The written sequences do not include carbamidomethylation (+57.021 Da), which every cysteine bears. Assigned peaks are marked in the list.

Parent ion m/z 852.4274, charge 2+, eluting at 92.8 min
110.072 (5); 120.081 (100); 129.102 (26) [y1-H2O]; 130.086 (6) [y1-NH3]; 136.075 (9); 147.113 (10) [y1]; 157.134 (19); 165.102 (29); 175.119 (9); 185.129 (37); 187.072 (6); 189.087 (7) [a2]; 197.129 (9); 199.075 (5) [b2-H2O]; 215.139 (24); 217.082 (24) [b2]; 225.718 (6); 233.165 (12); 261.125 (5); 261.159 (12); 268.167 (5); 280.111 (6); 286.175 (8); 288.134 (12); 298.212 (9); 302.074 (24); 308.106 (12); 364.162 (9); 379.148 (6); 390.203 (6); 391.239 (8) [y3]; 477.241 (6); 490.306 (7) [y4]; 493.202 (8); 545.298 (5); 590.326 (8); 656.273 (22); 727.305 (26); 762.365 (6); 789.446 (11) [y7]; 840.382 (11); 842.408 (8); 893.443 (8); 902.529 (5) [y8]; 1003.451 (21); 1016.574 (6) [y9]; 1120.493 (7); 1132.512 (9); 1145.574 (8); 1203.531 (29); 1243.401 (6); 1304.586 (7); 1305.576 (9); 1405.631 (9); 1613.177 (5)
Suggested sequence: SELNDENIEAVVMLK [0.90]
Chemical formula: C72H122N18O27S
Monoisotopic mass: 1702.8448 Da
Cleavages seen: 7 of 14
Measured neutral mass: 1702.840 Da
Order not fixed by the main ion series: S1-E2, L3-E6, E9-V11, M13-L14
Another precursor seems to contribute: IALTTAEYLAYECGK/2 at m/z 851.92, with 185.129 b2; 298.212 b3; 364.162 y3; 656.273 y5; 727.305 y6; 1003.451 y8; 1203.531 y10; 1304.586 y11; 1405.631 y12

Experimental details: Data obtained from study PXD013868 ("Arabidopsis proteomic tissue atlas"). The specimen is from Arabidopsis thaliana. Sample details: strain: Columbia-0; genotype: wild type. Digestion was done with trypsin. MS instrument: Q Exactive HF | fragmentation: HCD.